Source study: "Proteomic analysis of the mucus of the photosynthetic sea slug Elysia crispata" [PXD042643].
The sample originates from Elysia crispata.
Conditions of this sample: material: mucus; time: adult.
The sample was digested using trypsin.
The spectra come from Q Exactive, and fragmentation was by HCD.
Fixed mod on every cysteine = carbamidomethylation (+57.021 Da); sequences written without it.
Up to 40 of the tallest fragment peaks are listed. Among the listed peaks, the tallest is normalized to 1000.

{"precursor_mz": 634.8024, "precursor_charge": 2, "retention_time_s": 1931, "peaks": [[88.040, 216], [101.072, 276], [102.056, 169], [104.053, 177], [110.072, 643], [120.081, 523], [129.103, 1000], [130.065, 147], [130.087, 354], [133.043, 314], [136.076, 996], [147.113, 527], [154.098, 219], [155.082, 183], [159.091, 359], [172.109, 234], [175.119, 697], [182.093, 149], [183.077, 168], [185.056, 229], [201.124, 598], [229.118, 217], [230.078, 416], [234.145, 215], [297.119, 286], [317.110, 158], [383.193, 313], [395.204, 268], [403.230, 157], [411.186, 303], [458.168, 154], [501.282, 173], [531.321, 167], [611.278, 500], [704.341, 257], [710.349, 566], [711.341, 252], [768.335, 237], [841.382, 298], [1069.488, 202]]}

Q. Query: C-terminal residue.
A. R = arginine.

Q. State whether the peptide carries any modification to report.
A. The answer is no.

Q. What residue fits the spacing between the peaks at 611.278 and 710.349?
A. The spacing comes out at 99.071. That corresponds to valine (V), residue mass 99.068.

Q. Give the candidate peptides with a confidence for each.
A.
* QADLMVSEGYR	0.99

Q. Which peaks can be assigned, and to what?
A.
88.040  imm. D
101.072  a1
102.056  imm. E
104.053  imm. M
136.076  imm. Y
172.109  a2
175.119  y1
182.093  b2-H2O
183.077  b2-NH3
297.119  b3-H2O
395.204  y3
411.186  b4-NH3
611.278  y5
710.349  y6
841.382  y7
1069.488  y9

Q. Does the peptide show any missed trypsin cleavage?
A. No missed sites.

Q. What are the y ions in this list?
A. y1, y3, y5, y6, y7 and y9.

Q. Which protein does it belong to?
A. Alpha-galactosidase (RRG08_010046, A0AAE1EBF7), residues 88 to 98.

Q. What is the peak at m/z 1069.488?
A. At m/z 1069.488: y9, corresponding to the last 9 residues (DLMVSEGYR), charge 1+.